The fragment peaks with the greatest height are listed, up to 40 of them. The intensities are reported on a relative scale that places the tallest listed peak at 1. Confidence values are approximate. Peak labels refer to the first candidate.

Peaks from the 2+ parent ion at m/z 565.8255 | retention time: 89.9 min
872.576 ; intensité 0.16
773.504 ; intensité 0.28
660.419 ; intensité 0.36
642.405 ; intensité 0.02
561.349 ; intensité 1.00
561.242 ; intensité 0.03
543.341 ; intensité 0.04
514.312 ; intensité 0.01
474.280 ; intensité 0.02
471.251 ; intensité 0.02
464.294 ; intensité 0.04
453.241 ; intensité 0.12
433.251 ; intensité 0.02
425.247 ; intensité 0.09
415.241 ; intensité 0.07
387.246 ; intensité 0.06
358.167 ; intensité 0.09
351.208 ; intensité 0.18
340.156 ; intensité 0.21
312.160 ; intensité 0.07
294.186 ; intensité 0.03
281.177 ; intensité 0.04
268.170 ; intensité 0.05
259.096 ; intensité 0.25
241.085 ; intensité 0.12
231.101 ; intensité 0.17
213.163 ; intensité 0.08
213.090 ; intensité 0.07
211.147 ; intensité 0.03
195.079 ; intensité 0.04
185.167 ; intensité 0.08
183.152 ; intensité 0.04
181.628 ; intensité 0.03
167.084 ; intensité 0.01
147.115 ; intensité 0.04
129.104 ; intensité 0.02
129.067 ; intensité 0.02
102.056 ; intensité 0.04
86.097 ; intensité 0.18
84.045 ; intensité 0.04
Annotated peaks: 84.05 (Imm-E-H2O) | 86.10 (Imm-L/I) | 102.06 (a1) | 129.10 (y1-H2O) | 147.12 (y1) | 183.15 (PI-CO internal) | 185.17 (VL-CO internal) | 211.15 (PI internal) | 213.16 (VL internal) | 231.10 (a2) | 241.09 (b2-H2O) | 259.10 (b2) | 268.17 (PIG internal) | 281.18 (y5^2) | 294.19 (y2) | 340.16 (b3-H2O) | 351.21 (y3) | 358.17 (b3) | 415.24 (PIGF internal) | 453.24 (b4-H2O) | 464.29 (y4) | 471.25 (b4) | 561.35 (y5) | 660.42 (y6) | 773.50 (y7) | 872.58 (y8)
Candidate peptides:
#1 EEVLVPIGFK | 99%
PTMs: none; Theoretical neutral mass: 1129.6383 Da; Explained intensity: 87%; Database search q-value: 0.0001; Measured neutral mass: 1129.636 Da; Peptide ends: one end was not made by the enzyme; Residues whose order the peaks leave open: none

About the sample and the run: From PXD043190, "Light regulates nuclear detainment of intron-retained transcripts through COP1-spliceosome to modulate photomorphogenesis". The sample derives from Arabidopsis thaliana. Experimental condition: genotype: DCS1 overexpression (YFP tag); treatment: immunoprecipitation bait DCS1 (YFP tag). The peptides result from digestion with trypsin. Instrument: Orbitrap Fusion, HCD.